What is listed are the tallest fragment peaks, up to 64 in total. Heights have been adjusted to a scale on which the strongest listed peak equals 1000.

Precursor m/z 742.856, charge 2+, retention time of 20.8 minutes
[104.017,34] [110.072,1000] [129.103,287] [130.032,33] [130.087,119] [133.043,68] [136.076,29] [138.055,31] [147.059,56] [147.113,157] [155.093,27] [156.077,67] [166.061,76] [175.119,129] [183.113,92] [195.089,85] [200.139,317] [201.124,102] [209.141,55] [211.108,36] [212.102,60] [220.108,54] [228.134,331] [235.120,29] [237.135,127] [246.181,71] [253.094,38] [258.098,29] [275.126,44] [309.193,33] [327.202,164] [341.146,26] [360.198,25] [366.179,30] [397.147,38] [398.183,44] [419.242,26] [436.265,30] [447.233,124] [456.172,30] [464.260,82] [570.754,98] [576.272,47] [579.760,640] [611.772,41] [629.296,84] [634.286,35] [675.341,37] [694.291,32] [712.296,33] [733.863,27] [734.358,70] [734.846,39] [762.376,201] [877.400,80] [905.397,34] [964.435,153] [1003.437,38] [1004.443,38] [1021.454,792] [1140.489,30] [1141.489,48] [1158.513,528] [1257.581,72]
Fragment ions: 175.119 y1; 360.198 y3; 447.233 y4; 576.272 y5; 675.341 y6; 762.376 y7; 877.400 y8; 964.435 y9; 1021.454 y10; 1158.513 y11; 579.760 y11++; 1257.581 y12; 629.296 y12++; 228.134 b2; 327.202 b3; 464.260 b4; 1003.437 y10-H2O; 1141.489 y11-NH3; 570.754 y11-H2O++; 211.108 b2-NH3; 309.193 b3-H2O; 200.139 a2; 436.265 a4; 195.089 int HG; 209.141 int VH-CO; 237.135 int VH; 397.147 int HGSD; 110.072 imm H; 1004.443 y10-H2O M+1
Rank 1: NLVHGSDSVESANR
Confidence: almost certain
Lower-ranked matches: none found
PTMs: none
Molecular formula: C59H97N21O24
Calculated mass: 1483.7015 Da
Intensity explained: 73%
Backbone bonds with an ion: 11 of 13
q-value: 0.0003
Protein: Nucleoside diphosphate kinase (M513_01706, A0A085NSC3)
Taxon: Trichuris suis
Observed mass: 1483.697 Da

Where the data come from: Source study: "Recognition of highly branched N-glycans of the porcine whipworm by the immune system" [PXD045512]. The biological material was derived from Trichuris suis. The proteins were cleaved with trypsin. Acquisition was done on Q Exactive.